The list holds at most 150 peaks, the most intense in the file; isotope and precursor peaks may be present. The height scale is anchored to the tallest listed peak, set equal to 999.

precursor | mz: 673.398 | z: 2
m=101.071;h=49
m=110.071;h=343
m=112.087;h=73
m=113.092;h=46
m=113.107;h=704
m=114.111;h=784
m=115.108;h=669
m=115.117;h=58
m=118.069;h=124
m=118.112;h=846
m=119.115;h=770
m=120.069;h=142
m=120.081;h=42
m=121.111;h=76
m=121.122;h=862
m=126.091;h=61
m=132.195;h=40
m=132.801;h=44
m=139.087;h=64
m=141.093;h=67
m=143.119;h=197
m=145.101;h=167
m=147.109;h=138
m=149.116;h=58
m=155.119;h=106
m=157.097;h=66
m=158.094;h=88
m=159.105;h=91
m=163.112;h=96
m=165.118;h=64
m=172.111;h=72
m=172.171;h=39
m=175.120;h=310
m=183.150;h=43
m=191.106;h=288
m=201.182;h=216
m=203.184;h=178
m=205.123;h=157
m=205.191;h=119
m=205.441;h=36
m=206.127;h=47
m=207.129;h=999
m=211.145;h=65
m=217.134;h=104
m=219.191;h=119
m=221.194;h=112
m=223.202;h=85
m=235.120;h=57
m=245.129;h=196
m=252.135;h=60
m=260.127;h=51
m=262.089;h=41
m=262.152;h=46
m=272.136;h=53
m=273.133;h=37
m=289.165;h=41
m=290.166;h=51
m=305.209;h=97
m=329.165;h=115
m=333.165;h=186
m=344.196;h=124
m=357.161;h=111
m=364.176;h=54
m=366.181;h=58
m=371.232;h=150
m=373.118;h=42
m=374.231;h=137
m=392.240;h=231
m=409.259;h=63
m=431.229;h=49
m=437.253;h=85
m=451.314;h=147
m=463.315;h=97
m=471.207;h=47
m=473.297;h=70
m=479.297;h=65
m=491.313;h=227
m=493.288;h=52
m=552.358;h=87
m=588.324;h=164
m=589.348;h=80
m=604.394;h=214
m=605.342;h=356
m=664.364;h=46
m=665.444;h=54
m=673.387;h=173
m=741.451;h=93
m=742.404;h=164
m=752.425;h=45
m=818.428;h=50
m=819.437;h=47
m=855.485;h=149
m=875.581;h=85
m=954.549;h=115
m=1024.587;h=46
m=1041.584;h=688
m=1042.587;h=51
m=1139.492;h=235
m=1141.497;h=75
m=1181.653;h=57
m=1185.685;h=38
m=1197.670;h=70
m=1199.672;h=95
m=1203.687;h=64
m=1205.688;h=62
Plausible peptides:
  (+304.21)-SVIHPFVSR | 99%
Modified residues: an iTRAQ 8-plex tag on the N-terminus
Theoretical neutral mass: 1344.7821 Da
Neutral mass: 1344.781 Da
Residues whose order the peaks leave open: P5-F6
Explained peaks:
175.12 → y1
262.15 → y2
605.34 → y5
742.40 → y6
855.49 → y7
954.55 → y8
392.24 → b1
491.31 → b2
604.39 → b3
741.45 → b4
371.23 → b4²⁺
493.29 → b6²⁺
158.09 → y1-NH3
245.13 → y2-NH3
344.20 → y3-NH3
588.32 → y5-NH3
473.30 → b2-H2O
463.32 → a2
431.23 → int(PFVS)
110.07 → immonium H
112.09 → immonium R-NH3
113.11 → reporter
114.11 → reporter
115.11 → reporter
115.12 → reporter
118.11 → reporter
119.12 → reporter
121.11 → reporter
121.12 → reporter

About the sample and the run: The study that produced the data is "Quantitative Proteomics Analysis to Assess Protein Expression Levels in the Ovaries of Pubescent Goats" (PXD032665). The sample comes from Capra hircus. Sample conditions: strain: Anhui white goat; material: ovary; itraq mix: prepubertal and pubertal ovaries. Peptides were generated by digestion with trypsin. MS instrument: Q Exactive HF.